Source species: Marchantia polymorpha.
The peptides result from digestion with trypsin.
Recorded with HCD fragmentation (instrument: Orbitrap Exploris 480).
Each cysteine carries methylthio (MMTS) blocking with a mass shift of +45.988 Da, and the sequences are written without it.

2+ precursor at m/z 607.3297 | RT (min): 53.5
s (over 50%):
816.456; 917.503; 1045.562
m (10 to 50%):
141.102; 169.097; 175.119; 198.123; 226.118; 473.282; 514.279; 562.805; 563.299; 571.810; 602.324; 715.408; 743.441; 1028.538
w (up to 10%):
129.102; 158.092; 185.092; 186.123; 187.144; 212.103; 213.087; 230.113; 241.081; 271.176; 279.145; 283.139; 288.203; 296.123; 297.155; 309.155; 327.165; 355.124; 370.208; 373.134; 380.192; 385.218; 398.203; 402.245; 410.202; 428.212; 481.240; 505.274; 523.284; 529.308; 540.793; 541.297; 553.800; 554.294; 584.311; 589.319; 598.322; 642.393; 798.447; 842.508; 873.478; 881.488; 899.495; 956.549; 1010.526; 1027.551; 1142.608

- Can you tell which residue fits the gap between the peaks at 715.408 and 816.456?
  The spacing of 101.048 matches threonine (T), whose residue mass is 101.048.

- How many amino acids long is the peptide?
  Residue count: 11.

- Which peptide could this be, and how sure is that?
  APQTTLEANLR
Certainty: high

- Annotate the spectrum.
  175.119,y1
288.203,y2
402.245,y3
473.282,y4
602.324,y5
715.408,y6
816.456,y7
917.503,y8
1045.562,y9
523.284,y9^2+
1142.608,y10
571.810,y10^2+
169.097,b2
297.155,b3
398.203,b4
158.092,y1-NH3
271.176,y2-NH3
385.218,y3-NH3
584.311,y5-H2O
798.447,y7-H2O
899.495,y8-H2O
1027.551,y9-H2O
1028.538,y9-NH3
514.279,y9-H2O^2+
562.805,y10-H2O^2+
563.299,y10-NH3^2+
279.145,b3-H2O
380.192,b4-H2O
481.240,b5-H2O
141.102,a2
370.208,a4
598.322,prec-H2O^2+
198.123,int. PQ-CO
212.103,int. QT-H2O
226.118,int. PQ
230.113,int. QT
309.155,int. PQT-H2O
327.165,int. PQT
428.212,int. PQTT
541.297,int. PQTTL
Further peaks fit a co-eluting peptide: EENVTLGPTVR, 2+, precursor 607.82. Ions: b3 373.134, y5 529.308, y6 642.393, y7 743.441, y8 842.508, y9 956.549